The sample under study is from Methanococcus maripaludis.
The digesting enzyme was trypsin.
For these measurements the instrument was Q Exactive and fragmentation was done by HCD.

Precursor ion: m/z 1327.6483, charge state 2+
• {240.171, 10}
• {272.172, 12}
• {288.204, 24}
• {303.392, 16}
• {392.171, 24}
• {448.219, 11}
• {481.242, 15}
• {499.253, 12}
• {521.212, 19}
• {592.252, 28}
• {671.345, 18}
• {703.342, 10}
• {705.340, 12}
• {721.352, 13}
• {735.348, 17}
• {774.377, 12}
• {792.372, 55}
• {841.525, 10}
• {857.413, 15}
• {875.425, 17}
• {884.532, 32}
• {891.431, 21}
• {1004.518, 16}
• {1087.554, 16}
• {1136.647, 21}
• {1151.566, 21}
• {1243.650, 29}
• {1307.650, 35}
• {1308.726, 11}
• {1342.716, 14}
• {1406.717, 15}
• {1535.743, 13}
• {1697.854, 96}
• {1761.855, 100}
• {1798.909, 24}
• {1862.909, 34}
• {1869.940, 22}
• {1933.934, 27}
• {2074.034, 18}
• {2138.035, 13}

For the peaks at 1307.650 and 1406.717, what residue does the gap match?
The spacing of 99.067 matches valine (V), whose residue mass is 99.068.

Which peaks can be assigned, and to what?
392.17 y3; 499.25 b6-H2O; 521.21 y4; 592.25 y5; 703.34 b8-H2O; 705.34 y6; 721.35 b8; 774.38 b9-H2O; 792.37 y7; 875.43 b10-H2O; 891.43 y8; 1004.52 y9; 1087.55 y10-CH4SO; 1151.57 y10; 1243.65 y12-CH4SO; 1307.65 y12; 1342.72 y13-CH4SO; 1406.72 y13; 1535.74 y14; 1697.85 y16-CH4SO; 1761.86 y16; 1798.91 y17-CH4SO; 1862.91 b19; 1869.94 y18-CH4SO; 1933.93 y18; 2074.03 y20-CH4SO; 2138.04 y20

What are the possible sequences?
STGVTAGFATPEEVGVM[Oxidation]IVSLAEGC[Carbamidomethyl]R
ID confidence: 0.99

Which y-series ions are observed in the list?
y3, y4, y5, y6, y7, y8, y9, y10, y12, y13, y14, y16, y18 and y20.

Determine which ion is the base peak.
The signal at m/z 1761.855 is annotated y16: the last 16 residues (PEEVGVMIVSLAEGCR), charge 1+.